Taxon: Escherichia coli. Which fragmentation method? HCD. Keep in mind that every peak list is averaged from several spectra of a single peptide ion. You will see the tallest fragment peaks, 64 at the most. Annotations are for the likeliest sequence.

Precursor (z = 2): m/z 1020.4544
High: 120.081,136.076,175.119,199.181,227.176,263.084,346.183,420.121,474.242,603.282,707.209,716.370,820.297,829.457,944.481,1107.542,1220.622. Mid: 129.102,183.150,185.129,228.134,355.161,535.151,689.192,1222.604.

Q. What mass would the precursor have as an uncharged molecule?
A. Result 2038.894 Da; calc: (m/z − 1.00728) × 2.

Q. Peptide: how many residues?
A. 17 residues long.

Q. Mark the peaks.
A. 175.12 [y1], 346.18 [y3], 474.24 [y4], 603.28 [y5], 716.37 [y6], 829.46 [y7], 944.48 [y8], 1107.54 [y9], 1220.62 [y10], 420.12 [b3], 535.15 [b4], 707.21 [b6], 820.30 [b7], 689.19 [b6-H2O], 263.08 [a2], 199.18 [internal LL-CO], 227.18 [internal LL], 120.08 [immonium F], 136.08 [immonium Y]

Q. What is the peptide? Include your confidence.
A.
1) C[Pyro-carbamidomethyl]FEDN[Deamidated]GLLYDLLEQNGR (confidence 0.99)